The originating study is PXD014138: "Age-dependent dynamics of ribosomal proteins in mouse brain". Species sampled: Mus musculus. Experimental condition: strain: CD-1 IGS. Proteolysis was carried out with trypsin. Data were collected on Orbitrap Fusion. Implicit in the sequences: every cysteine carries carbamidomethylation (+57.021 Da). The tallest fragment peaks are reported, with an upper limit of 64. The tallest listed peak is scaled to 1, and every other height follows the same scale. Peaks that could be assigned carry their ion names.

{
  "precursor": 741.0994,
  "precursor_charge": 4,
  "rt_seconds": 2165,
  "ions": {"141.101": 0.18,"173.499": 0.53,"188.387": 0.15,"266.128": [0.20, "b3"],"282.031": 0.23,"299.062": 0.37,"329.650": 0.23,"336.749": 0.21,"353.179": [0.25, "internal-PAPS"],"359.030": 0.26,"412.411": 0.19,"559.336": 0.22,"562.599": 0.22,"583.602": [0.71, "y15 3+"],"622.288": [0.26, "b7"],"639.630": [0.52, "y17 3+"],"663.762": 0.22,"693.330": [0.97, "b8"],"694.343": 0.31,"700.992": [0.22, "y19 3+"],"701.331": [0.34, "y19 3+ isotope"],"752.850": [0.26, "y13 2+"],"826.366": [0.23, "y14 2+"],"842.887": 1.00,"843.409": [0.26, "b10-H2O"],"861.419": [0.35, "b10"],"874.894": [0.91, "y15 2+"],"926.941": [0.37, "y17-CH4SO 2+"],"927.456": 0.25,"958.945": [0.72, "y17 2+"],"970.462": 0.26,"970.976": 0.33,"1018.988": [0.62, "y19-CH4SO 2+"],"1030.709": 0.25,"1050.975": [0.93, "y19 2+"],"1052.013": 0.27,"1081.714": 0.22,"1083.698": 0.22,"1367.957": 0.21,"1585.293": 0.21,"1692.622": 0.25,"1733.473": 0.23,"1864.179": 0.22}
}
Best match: GHAPSTAAPAPSPAPM(+15.99)SSSVQSDEERQPR
Assignment confidence: good, 90%
Elemental formula: C121H193N39O46S
Explained intensity: 53%
Cleavages seen: 8 of 28
Precursor neutral mass: 2960.368 Da